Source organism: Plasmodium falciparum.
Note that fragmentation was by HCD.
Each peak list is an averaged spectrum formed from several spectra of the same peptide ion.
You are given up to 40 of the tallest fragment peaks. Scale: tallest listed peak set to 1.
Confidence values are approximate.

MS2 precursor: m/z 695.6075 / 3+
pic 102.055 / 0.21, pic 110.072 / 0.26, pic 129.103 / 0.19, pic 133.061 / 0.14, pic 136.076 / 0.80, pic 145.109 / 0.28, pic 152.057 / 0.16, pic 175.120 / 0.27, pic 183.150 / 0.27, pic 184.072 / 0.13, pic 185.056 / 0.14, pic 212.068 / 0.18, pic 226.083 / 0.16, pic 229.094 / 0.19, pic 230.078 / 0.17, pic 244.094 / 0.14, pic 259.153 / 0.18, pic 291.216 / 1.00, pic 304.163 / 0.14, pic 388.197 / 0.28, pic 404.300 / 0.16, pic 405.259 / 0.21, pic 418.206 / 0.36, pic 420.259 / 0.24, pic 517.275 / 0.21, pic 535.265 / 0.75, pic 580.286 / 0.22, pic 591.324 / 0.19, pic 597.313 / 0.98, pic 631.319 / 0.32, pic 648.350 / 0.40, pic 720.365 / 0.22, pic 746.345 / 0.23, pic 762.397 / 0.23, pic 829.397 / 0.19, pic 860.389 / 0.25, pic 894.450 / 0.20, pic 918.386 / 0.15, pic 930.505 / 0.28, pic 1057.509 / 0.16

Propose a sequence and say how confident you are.
1) (+144.10)-NEFINS(+79.97)S(+79.97)ENDNVNER (0.99)

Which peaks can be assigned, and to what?
102.06 -> imm(E), 145.11 -> cleaved tag, 175.12 -> y1, 259.15 -> b1, 304.16 -> y2, 388.20 -> b2, 418.21 -> y3, 517.28 -> y4, 535.27 -> b3, 631.32 -> y5, 648.35 -> b4, 746.35 -> y6, 762.40 -> b5, 860.39 -> y7

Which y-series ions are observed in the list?
y1, y2, y3, y4, y5, y6 and y7.